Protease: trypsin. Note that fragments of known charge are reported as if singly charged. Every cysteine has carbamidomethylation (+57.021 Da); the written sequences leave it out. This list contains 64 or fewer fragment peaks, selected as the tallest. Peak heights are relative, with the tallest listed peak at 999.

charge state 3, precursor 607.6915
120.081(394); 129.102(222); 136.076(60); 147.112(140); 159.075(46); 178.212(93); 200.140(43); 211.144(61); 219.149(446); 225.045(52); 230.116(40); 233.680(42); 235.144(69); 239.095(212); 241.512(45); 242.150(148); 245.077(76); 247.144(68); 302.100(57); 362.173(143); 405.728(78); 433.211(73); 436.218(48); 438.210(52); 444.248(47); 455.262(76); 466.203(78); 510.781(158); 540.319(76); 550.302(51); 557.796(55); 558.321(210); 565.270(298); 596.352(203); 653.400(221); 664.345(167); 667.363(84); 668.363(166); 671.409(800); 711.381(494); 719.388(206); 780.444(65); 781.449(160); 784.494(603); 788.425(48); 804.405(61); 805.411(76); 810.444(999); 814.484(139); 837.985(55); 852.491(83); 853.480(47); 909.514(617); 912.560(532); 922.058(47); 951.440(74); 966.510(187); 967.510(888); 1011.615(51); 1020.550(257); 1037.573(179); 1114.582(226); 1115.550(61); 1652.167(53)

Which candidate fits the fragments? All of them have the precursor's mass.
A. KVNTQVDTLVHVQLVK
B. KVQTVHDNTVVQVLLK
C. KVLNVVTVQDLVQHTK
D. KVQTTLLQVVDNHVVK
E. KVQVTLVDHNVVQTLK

Answer D: KVQTTLLQVVDNHVVK. Series b and y, matched ions: 2 for A, 3 for B, 2 for C, 14 for D and 3 for E.

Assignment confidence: high
Peak identities: [(147.112, "y_1"), (596.352, "y_5"), (711.381, "y_6"), (810.444, "y_7"), (405.728, "y_7++"), (909.514, "y_8"), (455.262, "y_8++"), (1037.573, "y_9"), (558.321, "b_5"), (671.409, "b_6"), (784.494, "b_7"), (912.560, "b_8"), (1011.615, "b_9"), (837.985, "b_15++"), (129.102, "y_1-H2O"), (1020.550, "y_9-NH3"), (510.781, "y_9-NH3++"), (211.144, "b_2-NH3"), (540.319, "b_5-H2O"), (653.400, "b_6-H2O"), (242.150, "LQ internal"), (444.248, "QTTL internal"), (466.203, "VDNH internal")]